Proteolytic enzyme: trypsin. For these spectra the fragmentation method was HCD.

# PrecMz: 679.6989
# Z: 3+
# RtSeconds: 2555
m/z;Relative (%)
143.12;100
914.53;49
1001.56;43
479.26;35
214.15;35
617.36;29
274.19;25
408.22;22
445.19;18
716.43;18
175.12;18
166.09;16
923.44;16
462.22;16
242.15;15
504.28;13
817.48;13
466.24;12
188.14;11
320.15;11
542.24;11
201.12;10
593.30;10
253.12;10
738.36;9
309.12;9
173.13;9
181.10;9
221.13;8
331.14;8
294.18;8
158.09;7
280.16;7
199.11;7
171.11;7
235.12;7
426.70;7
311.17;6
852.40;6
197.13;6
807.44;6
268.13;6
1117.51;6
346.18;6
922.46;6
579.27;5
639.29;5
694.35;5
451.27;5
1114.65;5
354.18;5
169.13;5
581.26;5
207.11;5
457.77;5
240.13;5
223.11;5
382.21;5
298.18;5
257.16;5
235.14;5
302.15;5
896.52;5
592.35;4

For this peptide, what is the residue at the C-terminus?
Arginine (R).

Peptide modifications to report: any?
Yes. Modification entry: carbamidomethylation on the N-terminus and carbamidomethylation on C2.

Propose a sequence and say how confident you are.
#1 (cam)-LC(cam)NPPVNAISPTVITEVR - probable, 85%

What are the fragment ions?
143.12 a1, 158.09 y1-NH3, 169.13 internal PV-CO, 171.11 b1, 173.13 internal IS-CO, 175.12 y1, 181.10 internal PT-H2O, 197.13 internal PV, 199.11 internal PT, 201.12 internal IS, 257.16 y2-NH3, 274.19 y2, 280.16 internal ISP-H2O, 294.18 internal PPV, 298.18 internal ISP, 311.17 internal PVN, 331.14 b2, 382.21 internal PVNA, 408.22 internal NPPV, 445.19 b3, 457.77 y8^2+, 479.26 internal PPVNA, 504.28 y4, 542.24 b4, 592.35 internal PPVNAI, 617.36 y5, 639.29 b5, 716.43 y6, 738.36 b6, 817.48 y7, 852.40 b7, 896.52 y8-H2O, 914.53 y8, 923.44 b8, 1001.56 y9, 1114.65 y10

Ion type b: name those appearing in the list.
b1, b2, b3, b4, b5, b6, b7 and b8.

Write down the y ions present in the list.
y1, y2, y4, y5, y6, y7, y8, y9 and y10.